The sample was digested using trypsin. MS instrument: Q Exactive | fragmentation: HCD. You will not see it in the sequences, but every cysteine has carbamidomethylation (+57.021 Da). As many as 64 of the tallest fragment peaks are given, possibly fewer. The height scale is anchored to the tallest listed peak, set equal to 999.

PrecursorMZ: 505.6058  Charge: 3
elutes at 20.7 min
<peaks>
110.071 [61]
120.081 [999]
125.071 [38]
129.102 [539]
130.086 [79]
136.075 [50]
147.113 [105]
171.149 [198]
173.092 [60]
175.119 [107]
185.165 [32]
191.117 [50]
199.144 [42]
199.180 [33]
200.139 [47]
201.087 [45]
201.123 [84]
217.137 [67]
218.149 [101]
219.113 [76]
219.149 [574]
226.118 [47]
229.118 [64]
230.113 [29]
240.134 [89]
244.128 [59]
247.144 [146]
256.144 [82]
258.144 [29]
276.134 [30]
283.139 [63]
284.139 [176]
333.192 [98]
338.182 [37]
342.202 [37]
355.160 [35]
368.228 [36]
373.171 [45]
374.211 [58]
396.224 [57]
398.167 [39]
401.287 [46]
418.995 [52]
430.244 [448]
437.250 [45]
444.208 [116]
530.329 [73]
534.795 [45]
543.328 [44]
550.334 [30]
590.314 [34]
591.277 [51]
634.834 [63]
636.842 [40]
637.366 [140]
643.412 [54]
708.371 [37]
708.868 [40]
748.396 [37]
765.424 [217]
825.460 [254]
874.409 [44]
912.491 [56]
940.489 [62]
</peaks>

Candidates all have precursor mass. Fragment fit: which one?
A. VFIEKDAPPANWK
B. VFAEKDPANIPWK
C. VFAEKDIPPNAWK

It's B: VFAEKDPANIPWK.

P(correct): 0.99
Explained peaks: 120.081 = imm F | 129.102 = y1-H2O+ | 130.086 = y1-NH3+ | 147.113 = y1+ | 173.092 = int(AE-CO) | 191.117 = int(FA-CO) | 201.087 = int(AE) | 219.113 = int(FA) | 219.149 = a2+ | 240.134 = int(EK-H2O) | 244.128 = int(KD) | 247.144 = b2+ | 256.144 = int(PW-CO) | 258.144 = int(EK) | 283.139 = int(PAN) | 284.139 = int(PW) | 333.192 = y2+ | 355.160 = int(EKD-H2O) | 373.171 = int(EKD) | 396.224 = int(PANI) | 398.167 = int(DPAN) | 430.244 = y3+ | 444.208 = int(AEKD) | 534.795 = y9++ | 543.328 = y4+ | 590.314 = y10-H2O++ | 634.834 = y11++ | 708.371 = y12++ | 708.868 = y12++ isotope | 825.460 = y7+ | 940.489 = y8+